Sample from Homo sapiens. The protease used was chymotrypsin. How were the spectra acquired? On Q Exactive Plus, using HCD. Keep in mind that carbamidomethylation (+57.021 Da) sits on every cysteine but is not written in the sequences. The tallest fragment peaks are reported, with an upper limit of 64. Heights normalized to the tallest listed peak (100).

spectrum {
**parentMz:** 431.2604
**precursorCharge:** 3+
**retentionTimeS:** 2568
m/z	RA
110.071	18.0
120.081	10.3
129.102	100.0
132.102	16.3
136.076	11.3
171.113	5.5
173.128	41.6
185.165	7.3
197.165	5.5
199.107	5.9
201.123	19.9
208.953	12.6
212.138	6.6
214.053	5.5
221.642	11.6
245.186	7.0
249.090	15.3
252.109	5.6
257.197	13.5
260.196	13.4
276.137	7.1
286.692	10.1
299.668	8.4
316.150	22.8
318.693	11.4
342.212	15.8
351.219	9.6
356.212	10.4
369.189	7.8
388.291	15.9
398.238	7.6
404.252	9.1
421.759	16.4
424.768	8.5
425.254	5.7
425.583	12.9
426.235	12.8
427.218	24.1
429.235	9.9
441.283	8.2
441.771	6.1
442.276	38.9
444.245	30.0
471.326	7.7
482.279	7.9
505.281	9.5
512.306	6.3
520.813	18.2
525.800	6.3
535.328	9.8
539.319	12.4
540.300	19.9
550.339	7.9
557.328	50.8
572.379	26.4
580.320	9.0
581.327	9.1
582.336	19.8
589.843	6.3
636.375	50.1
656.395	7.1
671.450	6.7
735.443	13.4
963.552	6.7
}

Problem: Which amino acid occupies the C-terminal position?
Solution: It is leucine or isoleucine (L/I).

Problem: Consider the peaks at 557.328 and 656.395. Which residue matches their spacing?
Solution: Subtraction gives 99.067, which matches the residue mass of valine (V) (99.068).

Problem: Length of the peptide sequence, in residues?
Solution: Length: 11 residues.

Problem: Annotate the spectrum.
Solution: 132.10 y(1)+, 199.11 b(2)-NH3+, 260.20 y(2)+, 286.69 y(5)-CH4SO++, 316.15 SLD internal, 318.69 y(5)++, 388.29 y(3)+, 424.77 y(7)++, 425.25 precursor-H2O+++, 425.58 precursor-NH3+++, 426.24 b(4)-H2O+, 427.22 b(4)-NH3+, 429.24 SLDL internal, 444.25 b(4)+, 471.33 y(4)-CH4SO+, 482.28 y(8)++, 505.28 TM(ox)KK internal, 535.33 y(4)+, 539.32 b(5)-H2O+, 540.30 b(5)-NH3+, 550.34 y(10)-CH4SO++, 557.33 b(5)+, 572.38 y(5)-CH4SO+, 582.34 y(10)++, 636.38 y(5)+, 656.40 b(6)+, 735.44 y(6)+, 963.55 y(8)+

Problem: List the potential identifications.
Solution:
1. KSLDLVTM(ox)KKL | 99%

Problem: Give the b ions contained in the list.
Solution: b4, b5 and b6.